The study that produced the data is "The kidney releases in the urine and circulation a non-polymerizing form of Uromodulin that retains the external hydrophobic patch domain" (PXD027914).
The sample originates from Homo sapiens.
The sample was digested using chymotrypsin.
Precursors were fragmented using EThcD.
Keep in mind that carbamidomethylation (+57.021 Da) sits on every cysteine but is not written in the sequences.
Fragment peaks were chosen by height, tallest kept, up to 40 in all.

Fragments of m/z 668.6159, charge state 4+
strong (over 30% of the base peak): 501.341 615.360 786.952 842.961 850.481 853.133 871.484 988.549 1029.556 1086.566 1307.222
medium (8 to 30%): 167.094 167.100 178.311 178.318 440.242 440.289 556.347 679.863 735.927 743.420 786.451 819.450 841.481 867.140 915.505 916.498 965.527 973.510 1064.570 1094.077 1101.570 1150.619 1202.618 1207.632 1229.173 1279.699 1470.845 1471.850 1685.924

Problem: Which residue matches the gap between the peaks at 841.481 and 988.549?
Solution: The residue mass of phenylalanine (F) is 147.068, which matches the gap of 147.068.

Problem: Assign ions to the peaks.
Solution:
| m/z | ion |
|---|---|
| 501.341 | c4 |
| 1029.556 | c17++ |
| 1086.566 | z18++ |
| 988.549 | c8 |
| 842.961 | z14++ |
| 615.360 | z5 |
| 853.133 | c21+++ |
| 786.952 | c13++ iso1 |
| 850.481 | c14++ |
| 1207.632 | z20++ |
| 743.420 | z6 |
| 965.527 | c16++ |
| 735.927 | c12++ |
| 841.481 | c7 |
| 786.451 | c13++ |
| 916.498 | z15++ |
| 1202.618 | z10 |
| 1094.077 | c18++ |
| 1150.619 | c19++ |
| 819.450 | c20+++ |
| 973.510 | z8 |
| 915.505 | y15-H2O++ |
| 1101.570 | z9 |
| 679.863 | z11++ |
| 1279.699 | b11-H2O |
| 1685.924 | z14+H |
| 1471.850 | c12 iso1 |
| 1470.845 | c12 |

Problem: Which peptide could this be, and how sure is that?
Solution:
- KIEIDPQFQVVRTQETQEIRTL, very strong

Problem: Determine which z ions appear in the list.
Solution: z5, z6, z8, z9, z10, z11, z14, z15, z18 and z20.

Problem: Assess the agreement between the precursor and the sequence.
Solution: The theoretical value, m/z 668.6158, yields a relative error of +0.2 ppm.